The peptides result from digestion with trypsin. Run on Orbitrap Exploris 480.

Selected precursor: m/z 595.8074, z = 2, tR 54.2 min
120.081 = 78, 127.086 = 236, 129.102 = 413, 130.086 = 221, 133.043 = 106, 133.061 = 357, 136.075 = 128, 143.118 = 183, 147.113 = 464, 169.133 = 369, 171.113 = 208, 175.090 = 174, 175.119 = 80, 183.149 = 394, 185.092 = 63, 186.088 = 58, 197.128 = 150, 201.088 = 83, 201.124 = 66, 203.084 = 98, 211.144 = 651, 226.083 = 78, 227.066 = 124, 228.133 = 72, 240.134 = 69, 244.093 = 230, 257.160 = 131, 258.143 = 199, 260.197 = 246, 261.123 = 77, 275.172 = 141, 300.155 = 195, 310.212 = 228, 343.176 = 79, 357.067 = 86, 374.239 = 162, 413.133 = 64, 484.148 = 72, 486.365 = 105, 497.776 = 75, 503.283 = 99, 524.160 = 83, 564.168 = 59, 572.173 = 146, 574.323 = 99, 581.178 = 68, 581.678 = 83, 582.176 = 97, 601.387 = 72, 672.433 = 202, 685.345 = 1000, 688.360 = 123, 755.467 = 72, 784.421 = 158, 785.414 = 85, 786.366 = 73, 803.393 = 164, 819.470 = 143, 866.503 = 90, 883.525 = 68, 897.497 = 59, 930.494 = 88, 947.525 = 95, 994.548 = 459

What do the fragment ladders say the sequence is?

A neutral mass of 1189.600 Da follows from the precursor at m/z 595.8074 with charge 2+.

The y ions, taken from the C-terminus, build up from water plus a proton (19.018):
y1 147.113: +128.095 = K
y2 260.197: +113.084 = L/I
y4 486.365: +226.168 = a mass that would fit L/I + L/I
y5 601.387: +115.022 = D
y6 672.433: +71.046 = A
y7 819.470: +147.037 = M(+15.99)
y8 947.525: +128.055 = Q
Taking the last y ion from MH+ leaves 243.08 = a gap that fits D + Q, or E + N, or G + W (order open)

The steps fix [243.08 Da]QM[Oxidation]AD[226.168 Da]LK, where a mass stands for residues that they leave open. Leu and Ile weigh the same, so both are written L.

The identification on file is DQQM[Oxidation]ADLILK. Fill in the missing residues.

- DQ: calculated 243.086, observed 243.08
- LI: calculated 226.168, observed 226.168
Calculated mass 1189.601 Da; observed 1189.600 Da.

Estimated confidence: almost certain, 99%
Labelled peaks:
ion	m/z
y1	147.113
y2	260.197
y4	486.365
y5	601.387
y6	672.433
y7	819.470
y8	947.525
b2	244.093
y1-H2O	129.102
y1-NH3	130.086
y7-CH4SO	755.467
y8-CH4SO	883.525
y8-NH3	930.494
b2-H2O	226.083
b2-NH3	227.066